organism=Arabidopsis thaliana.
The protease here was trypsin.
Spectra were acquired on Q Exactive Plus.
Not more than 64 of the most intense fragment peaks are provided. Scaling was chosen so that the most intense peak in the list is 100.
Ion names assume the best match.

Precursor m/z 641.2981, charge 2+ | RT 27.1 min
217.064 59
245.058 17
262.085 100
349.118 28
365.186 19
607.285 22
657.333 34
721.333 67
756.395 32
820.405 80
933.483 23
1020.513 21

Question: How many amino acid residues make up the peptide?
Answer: 11 residues long.

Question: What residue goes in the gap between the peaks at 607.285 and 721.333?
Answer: The difference is 114.048, which corresponds to asparagine (N), residue mass 114.043.

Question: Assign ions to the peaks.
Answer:
365.186  y3 +AM(ox)K
607.285  y5 +NQ
721.333  y6 +N
820.405  y7 +V
933.483  y8 +L
1020.513  y9 +S
262.085  b2 +M(ox)N
349.118  b3 +S
657.333  y6-CH4SO
245.058  b2-NH3

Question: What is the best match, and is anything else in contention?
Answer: M(ox)NSLVNNQAM(ox)K
Estimated confidence: 0.99
Runners-up: none

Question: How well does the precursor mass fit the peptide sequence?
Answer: Since the calculated m/z is 641.2999, the error works out to -2.9 ppm.

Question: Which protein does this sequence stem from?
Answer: Auxin-responsive protein IAA12 (IAA12, Q38830), residues 81 to 91; it is shared, with other genes numbering 3.